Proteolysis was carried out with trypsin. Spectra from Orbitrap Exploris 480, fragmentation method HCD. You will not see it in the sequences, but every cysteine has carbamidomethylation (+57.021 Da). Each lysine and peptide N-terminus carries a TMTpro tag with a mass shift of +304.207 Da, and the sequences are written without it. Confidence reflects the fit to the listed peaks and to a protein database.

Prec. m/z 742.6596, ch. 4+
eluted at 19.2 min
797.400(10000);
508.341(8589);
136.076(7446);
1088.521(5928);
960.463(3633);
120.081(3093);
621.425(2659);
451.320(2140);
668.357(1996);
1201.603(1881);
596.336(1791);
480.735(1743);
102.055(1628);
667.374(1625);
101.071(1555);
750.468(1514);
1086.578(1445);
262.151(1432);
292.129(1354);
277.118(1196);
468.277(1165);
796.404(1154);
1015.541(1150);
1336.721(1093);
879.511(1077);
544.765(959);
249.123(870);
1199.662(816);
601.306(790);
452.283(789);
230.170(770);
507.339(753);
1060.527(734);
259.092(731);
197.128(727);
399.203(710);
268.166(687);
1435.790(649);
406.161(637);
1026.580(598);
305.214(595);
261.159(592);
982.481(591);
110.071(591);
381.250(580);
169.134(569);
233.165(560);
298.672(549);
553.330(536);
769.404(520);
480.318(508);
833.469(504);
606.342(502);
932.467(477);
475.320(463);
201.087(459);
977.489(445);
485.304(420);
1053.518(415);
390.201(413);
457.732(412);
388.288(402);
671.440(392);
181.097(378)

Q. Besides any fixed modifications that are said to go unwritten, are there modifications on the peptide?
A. Nope.

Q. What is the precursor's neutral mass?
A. Taking the proton mass 1.00728 off the m/z and then multiplying by 4 gives 2966.609 Da.

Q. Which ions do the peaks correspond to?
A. 136.076 = imm. Y; 596.336 = b2; 102.055 = imm. E; 667.374 = b3; 101.071 = imm. Q; 1086.578 = y10; 262.151 = y2; 468.277 = b1; 1015.541 = y9; 1336.721 = y12; 1199.662 = y11; 268.166 = internal APV; 1435.790 = y13; 305.214 = tag ion; 982.481 = b6; 110.071 = imm. H; 381.250 = internal PVAL; 480.318 = internal PVALV; 1053.518 = b7

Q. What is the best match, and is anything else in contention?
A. YQAEADAPVALVVHIAPESVLIDSR (firm, 99%)

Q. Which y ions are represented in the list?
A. y2, y9, y10, y11, y12 and y13.